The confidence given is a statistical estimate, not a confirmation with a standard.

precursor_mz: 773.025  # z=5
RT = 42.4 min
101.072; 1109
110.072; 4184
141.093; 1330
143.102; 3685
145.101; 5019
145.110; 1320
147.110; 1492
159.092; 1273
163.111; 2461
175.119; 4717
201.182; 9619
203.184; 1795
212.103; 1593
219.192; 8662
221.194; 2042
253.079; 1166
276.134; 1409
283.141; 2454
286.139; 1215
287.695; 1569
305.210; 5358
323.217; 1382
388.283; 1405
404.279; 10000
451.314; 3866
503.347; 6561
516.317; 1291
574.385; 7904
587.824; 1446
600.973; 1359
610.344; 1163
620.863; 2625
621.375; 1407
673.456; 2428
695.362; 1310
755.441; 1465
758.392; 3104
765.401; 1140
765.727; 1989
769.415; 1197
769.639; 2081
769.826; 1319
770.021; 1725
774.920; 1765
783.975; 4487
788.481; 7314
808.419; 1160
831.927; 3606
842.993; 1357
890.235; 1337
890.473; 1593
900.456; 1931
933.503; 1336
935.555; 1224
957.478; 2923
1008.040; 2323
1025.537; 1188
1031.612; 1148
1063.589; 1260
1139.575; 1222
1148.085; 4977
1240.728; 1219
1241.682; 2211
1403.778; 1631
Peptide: [+304.2054]-VVAVDFQAK[+304.2054]PNAVNHFC[+57.0215]DK[+304.2054]YEIVER (firm)
Modified residues: an iTRAQ 8-plex tag on the N-terminus, an iTRAQ 8-plex tag on K9, carbamidomethylation on C17 and an iTRAQ 8-plex tag on K19 | Molecular formula: C153[13C]21H274N45[15N]3O48S | Cleavages seen: 17 of 24 | From protein: protein-glutamine gamma-glutamyltransferase (B6CGM1) | Location: 54-78 | Termini: one end was not made by the enzyme
Matched peaks: 101.072: immonium Q | 110.072: immonium H | 175.119: y1 | 212.103: internal PN | 276.134: internal FQ | 283.141: internal PNA | 286.139: internal AVD | 404.279: b1 | 503.347: b2 | 516.317: y4 | 574.385: b3 | 620.863: y7²⁺ | 673.456: b4 | 695.362: y14³⁺ | 758.392: y9²⁺ | 765.727: y16³⁺ | 769.415: p-H2O⁵⁺ | 783.975: b9²⁺ | 788.481: b5 | 808.419: y6 | 831.927: y10²⁺ | 900.456: y11²⁺ | 933.503: y18³⁺ | 935.555: b6 | 957.478: y12²⁺ | 1031.612: b14²⁺ | 1139.575: y16-NH3²⁺ | 1148.085: y16²⁺ | 1240.728: y7

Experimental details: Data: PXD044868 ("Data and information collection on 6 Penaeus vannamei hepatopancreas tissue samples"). Sample species: Penaeus vannamei. The sample: material: hepatopancreas; treatment: white spot syndrome virus infection; time: 12 h post infection. Proteolysis was carried out with trypsin. The mass spectrometer used for acquisition was Q Exactive HF.